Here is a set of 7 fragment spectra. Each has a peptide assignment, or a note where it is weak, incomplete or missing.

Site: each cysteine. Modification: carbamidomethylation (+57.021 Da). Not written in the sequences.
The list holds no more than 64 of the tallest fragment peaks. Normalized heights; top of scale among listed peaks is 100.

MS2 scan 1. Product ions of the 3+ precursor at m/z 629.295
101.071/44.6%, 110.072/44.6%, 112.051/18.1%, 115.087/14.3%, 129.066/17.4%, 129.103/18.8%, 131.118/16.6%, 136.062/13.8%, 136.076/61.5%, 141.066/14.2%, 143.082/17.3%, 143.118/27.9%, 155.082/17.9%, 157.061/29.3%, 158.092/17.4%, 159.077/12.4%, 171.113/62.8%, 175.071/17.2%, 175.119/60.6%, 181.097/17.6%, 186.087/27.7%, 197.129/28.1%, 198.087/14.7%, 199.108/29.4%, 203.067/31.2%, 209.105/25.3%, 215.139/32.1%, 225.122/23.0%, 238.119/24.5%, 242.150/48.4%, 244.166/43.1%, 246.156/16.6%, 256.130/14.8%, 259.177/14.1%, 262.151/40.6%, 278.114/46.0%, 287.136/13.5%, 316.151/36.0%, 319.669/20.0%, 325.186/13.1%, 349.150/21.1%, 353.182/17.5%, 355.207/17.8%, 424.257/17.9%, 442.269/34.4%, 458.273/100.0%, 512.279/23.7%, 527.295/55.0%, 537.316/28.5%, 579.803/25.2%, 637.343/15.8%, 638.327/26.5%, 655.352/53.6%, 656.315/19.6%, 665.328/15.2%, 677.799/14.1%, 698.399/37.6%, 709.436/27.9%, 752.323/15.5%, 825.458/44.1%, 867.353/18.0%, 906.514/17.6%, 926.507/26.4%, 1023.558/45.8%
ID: SDIYNATPTGLQS[Phospho]PVSR (confident, 99%)
Mods: phosphorylation on S13
Bonds covered: 5 of 16
Neutral mass: 1884.863 Da
Explained peaks:
* 175.119 = y1
* 262.151 = y2
* 458.273 = y4
* 203.067 = b2
* 316.151 = b3
* 158.092 = y1-NH3
* 527.295 = y5-H3PO4
* 655.352 = y6-H3PO4
* 825.458 = y8-H3PO4
* 926.507 = y9-H3PO4
* 1023.558 = y10-H3PO4
* 512.279 = y10-H3PO4^2
* 175.071 = a2
* 238.119 = internal PTG-H2O
* 256.130 = internal PTG
* 287.136 = internal NAT
* 349.150 = internal YNA
* 101.071 = imm. Q
* 136.076 = imm. Y

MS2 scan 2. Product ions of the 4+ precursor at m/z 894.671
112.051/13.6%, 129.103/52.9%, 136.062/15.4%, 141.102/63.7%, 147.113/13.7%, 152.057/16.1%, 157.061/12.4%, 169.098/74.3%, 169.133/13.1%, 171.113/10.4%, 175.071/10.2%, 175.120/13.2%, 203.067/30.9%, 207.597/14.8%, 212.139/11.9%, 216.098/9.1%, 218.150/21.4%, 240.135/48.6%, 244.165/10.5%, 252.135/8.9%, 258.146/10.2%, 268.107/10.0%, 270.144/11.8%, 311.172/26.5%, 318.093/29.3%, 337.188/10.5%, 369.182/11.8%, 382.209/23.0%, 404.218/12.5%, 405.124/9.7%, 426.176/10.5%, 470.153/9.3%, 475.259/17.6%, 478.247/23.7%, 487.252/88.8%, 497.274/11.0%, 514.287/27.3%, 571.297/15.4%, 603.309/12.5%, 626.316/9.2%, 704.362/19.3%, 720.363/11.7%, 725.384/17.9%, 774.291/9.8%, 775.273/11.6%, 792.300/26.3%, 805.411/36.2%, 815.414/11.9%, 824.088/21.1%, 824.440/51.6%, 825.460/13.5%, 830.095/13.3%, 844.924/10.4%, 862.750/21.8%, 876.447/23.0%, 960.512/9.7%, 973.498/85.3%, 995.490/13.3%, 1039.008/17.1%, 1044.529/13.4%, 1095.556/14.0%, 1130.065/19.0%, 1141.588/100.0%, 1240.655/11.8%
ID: no peptide assigned
Neutral mass: 3574.655 Da

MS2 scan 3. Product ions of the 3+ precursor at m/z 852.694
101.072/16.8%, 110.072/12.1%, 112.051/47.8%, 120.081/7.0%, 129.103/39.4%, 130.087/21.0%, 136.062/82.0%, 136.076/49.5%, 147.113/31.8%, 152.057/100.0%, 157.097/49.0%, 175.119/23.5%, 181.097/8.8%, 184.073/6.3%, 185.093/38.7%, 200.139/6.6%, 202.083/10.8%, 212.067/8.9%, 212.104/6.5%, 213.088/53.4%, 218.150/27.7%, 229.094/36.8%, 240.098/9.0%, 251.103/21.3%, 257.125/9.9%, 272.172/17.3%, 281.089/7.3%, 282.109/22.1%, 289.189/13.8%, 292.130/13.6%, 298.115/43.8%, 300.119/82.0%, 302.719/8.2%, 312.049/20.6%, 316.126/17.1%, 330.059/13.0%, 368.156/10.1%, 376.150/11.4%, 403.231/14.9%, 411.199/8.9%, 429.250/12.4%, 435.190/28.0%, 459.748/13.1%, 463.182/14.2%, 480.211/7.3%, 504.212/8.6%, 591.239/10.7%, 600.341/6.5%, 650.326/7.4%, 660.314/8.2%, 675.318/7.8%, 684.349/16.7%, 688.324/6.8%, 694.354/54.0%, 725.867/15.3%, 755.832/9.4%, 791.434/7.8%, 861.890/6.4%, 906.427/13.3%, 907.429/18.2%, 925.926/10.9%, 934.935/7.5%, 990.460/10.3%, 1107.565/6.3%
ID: SPDYQQQYESTRS[Phospho]PDYQNAAK (leaning, 65%) or SPDYQQQYES[Phospho]TRSPDYQNAAK (doubtful, 25%) or SPDYQQQYEST[Phospho]RSPDYQNAAK (doubtful, 10%)
The doubt is over which residue is modified.
Neutral mass: 2555.060 Da
Explained peaks (best match):
* 147.113 = y1
* 218.150 = y2
* 289.189 = y3
* 403.231 = y4
* 694.354 = y6
* 906.427 = y8
* 185.093 = b2
* 300.119 = b3
* 463.182 = b4
* 591.239 = b5
* 129.103 = y1-H2O
* 130.087 = y1-NH3
* 200.139 = y2-H2O
* 282.109 = b3-H2O
* 157.097 = a2
* 435.190 = a4
* 257.125 = internal NAA
* 376.150 = internal PDY
* 504.212 = internal PDYQ
* 101.072 = imm. Q
* 136.076 = imm. Y

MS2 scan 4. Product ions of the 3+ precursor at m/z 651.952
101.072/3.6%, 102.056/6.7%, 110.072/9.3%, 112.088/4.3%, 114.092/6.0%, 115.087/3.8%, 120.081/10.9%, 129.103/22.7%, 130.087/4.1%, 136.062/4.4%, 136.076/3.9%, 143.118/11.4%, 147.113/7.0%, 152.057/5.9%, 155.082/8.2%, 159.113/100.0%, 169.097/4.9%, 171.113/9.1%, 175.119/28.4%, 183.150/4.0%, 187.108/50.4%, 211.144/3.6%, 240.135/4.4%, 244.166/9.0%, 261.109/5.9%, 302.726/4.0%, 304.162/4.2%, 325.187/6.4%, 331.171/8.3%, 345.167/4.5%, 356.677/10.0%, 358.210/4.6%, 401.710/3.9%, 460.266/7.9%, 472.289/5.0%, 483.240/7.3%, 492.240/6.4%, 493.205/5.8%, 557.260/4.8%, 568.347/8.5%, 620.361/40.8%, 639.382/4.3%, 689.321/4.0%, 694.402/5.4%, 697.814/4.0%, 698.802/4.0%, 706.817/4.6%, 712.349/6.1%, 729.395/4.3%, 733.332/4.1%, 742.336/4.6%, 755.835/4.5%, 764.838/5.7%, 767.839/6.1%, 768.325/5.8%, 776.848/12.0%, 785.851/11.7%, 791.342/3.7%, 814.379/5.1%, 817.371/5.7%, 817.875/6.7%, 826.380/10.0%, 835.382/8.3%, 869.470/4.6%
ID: SVVSAS[Phospho]SASDRDHDRER (tentative, 40%) or SVVSASSAS[Phospho]DRDHDRER (doubtful, 30%) or SVVSASS[Phospho]ASDRDHDRER (doubtful, 30%)
The doubt is over which residue is modified.
Neutral mass: 1952.834 Da
Explained peaks (best match):
* 175.119 = y1
* 304.162 = y2
* 460.266 = y3
* 712.349 = y5
* 356.677 = y5^2
* 492.240 = y7^2
* 187.108 = b2
* 483.240 = y7-H2O^2
* 706.817 = y12-H3PO4^2
* 742.336 = y13-H3PO4^2
* 785.851 = y14-H3PO4^2
* 835.382 = y15-H3PO4^2
* 169.097 = b2-H2O
* 698.802 = b14-H3PO4^2
* 776.848 = b15-H3PO4^2
* 159.113 = a2
* 102.056 = imm. E
* 110.072 = imm. H
* 112.088 = imm. R-NH3

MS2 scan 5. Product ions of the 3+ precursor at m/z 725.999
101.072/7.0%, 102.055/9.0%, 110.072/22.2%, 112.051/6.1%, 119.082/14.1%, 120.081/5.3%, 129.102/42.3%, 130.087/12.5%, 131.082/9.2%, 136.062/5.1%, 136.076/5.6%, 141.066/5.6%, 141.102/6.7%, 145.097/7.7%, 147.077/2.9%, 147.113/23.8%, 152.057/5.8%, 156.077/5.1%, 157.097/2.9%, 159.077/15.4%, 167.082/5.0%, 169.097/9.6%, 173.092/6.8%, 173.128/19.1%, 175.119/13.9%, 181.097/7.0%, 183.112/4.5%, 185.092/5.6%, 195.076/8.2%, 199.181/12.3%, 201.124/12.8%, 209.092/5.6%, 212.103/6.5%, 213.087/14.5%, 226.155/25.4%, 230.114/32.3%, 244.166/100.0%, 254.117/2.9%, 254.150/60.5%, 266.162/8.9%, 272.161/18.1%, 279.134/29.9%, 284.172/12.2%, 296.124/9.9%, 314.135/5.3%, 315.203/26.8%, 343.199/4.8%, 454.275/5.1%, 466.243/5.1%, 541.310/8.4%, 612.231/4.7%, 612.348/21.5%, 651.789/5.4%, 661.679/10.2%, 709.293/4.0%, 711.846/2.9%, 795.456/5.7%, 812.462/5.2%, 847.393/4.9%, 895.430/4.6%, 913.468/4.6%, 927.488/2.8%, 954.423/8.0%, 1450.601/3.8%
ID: no peptide assigned
Neutral mass: 2174.975 Da

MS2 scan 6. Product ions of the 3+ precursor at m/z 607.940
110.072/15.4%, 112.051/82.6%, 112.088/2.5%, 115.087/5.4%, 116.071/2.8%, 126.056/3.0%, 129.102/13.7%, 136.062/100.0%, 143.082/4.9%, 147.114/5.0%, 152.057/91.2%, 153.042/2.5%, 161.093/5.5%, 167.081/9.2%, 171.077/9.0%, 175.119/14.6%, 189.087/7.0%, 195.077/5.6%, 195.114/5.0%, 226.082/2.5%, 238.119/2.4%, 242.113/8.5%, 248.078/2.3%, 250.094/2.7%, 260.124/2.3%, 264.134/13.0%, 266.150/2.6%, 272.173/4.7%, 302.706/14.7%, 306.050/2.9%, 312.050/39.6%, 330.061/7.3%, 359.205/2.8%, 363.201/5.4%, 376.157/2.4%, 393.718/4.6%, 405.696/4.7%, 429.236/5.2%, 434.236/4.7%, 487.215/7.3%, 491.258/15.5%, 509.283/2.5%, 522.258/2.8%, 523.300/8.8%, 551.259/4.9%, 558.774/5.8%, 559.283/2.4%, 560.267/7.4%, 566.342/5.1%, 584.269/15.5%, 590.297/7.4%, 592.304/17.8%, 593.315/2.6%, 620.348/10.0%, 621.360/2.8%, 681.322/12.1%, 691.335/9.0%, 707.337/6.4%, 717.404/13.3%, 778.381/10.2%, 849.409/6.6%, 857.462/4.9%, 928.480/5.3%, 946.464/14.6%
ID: TSTNT[Phospho]PPPPAADTGASTR (fairly confident, 90%) or TST[Phospho]NTPPPPAADTGASTR (doubtful, 5%)
The doubt is over which residue is modified.
Mods: phosphorylation on T5
Bonds covered: 11 of 17
Neutral mass: 1820.798 Da
Explained peaks (best match):
* 175.119 = y1
* 363.201 = y3
* 434.236 = y4
* 491.258 = y5
* 592.304 = y6
* 707.337 = y7
* 778.381 = y8
* 849.409 = y9
* 946.464 = y10
* 522.258 = y11^2
* 189.087 = b2
* 171.077 = b2-H2O
* 487.215 = b5-H3PO4
* 584.269 = b6-H3PO4
* 681.322 = b7-H3PO4
* 161.093 = a2
* 242.113 = internal AST-H2O
* 260.124 = internal AST
* 266.150 = internal PPA
* 112.088 = imm. R-NH3
* 593.315 = y6 M+1

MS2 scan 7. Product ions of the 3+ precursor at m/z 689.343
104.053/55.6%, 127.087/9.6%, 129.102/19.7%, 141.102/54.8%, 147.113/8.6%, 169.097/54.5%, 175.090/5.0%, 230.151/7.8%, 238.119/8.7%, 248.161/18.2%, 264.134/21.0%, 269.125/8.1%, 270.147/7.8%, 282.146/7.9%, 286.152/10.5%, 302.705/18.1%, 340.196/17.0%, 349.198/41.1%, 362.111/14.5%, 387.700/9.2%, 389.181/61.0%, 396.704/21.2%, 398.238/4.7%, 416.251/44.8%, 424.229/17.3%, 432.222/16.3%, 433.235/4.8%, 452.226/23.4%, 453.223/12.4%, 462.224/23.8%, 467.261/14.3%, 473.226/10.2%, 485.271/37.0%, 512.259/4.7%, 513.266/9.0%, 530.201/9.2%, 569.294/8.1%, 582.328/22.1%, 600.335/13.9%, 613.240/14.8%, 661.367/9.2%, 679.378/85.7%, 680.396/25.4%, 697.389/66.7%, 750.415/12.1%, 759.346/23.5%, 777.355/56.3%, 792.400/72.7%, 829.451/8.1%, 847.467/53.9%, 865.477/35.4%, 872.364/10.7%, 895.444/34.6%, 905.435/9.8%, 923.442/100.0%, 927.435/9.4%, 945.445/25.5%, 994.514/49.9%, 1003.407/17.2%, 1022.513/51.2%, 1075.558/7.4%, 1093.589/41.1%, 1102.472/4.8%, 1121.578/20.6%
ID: ERPSPPAGMVVPAPPS[Phospho]PATK (confident, 99%)
Mods: phosphorylation on S16
Bonds covered: 9 of 19
Neutral mass: 2065.007 Da
Explained peaks:
* 147.113 = y1
* 248.161 = y2
* 416.251 = y4
* 777.355 = y7
* 389.181 = y7^2
* 945.445 = y9
* 473.226 = y9^2
* 286.152 = b2
* 792.400 = b8
* 396.704 = b8^2
* 923.442 = b9
* 462.224 = b9^2
* 1022.513 = b10
* 1121.578 = b11
* 129.102 = y1-H2O
* 230.151 = y2-H2O
* 398.238 = y4-H2O
* 485.271 = y5-H3PO4
* 582.328 = y6-H3PO4
* 679.378 = y7-H3PO4
* 759.346 = y7-H2O
* 340.196 = y7-H3PO4^2
* 750.415 = y8-H3PO4
* 847.467 = y9-H3PO4
* 927.435 = y9-H2O
* 269.125 = b2-NH3
* 452.226 = b4-H2O
* 387.700 = b8-H2O^2
* 905.435 = b9-H2O
* 895.444 = a9
* 994.514 = a10
* 1093.589 = a11
* 141.102 = internal PA-CO
* 169.097 = internal PA
* 264.134 = internal PSP-H2O
* 270.147 = internal PAT
* 282.146 = internal PSP
* 362.111 = internal PPS[Phospho]
* 530.201 = internal PAPPS[Phospho]
* 104.053 = imm. M
* 453.223 = b4-H2O M+1

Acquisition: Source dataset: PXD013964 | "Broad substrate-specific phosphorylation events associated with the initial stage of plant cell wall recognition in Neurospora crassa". Sample from Neurospora crassa. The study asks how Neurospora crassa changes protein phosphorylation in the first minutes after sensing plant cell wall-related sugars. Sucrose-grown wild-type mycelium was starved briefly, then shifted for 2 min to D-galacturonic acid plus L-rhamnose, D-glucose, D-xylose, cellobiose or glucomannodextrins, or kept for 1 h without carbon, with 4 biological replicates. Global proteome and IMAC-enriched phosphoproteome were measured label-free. Mass spectrometer: Q Exactive.